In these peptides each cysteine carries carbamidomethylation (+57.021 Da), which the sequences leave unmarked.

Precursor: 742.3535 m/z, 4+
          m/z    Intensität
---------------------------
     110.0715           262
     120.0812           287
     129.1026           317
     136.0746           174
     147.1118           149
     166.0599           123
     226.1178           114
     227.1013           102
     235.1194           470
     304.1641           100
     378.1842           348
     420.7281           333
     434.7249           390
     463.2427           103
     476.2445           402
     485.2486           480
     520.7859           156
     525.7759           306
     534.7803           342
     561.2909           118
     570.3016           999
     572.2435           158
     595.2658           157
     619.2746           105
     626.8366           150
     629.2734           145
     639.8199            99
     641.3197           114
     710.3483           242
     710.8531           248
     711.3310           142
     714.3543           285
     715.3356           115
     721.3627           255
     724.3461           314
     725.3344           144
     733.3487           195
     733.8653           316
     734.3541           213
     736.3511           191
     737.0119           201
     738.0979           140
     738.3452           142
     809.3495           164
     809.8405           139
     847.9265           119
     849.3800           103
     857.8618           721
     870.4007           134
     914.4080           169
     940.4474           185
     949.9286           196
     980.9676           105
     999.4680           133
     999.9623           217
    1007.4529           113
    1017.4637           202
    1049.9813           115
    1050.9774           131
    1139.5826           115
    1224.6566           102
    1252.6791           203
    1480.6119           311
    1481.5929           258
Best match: FAERHNLTVALPHPSCEHQFCYPR [secure]
Mods: only the fixed ones; Matched intensity: 58%; Order taken from the database: A2-H5, P14-E17, Q19-F20, C21-R24
Peak assignments: 110.07 (Imm-H), 120.08 (Imm-F), 136.07 (Imm-Y), 235.12 (int PH), 378.18 (b6++), 434.72 (b7++), 476.24 (b8-H2O++), 485.25 (b8++), 525.78 (b9-H2O++), 534.78 (b9++), 561.29 (b10-H2O++), 570.30 (b10++), 572.24 (y13+++), 595.27 (y4), 626.84 (b11++), 641.32 (b5), 738.10 (precursor-NH3++++), 738.35 (b6-NH3), 809.35 (y12++), 857.86 (y13++), 870.40 (y6), 914.41 (y14++), 940.45 (y23+++), 949.93 (y15++), 999.47 (y16++), 999.96 (y16++ M+1), 1007.45 (y7), 1049.98 (y17++), 1139.58 (b10), 1252.68 (b11), 1480.61 (y11)

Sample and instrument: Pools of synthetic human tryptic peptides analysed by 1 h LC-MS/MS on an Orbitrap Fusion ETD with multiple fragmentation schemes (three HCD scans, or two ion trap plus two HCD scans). Recorded for this sample: run type: standard. Spectra were acquired by HCD fragmentation. Material: synthetic peptides.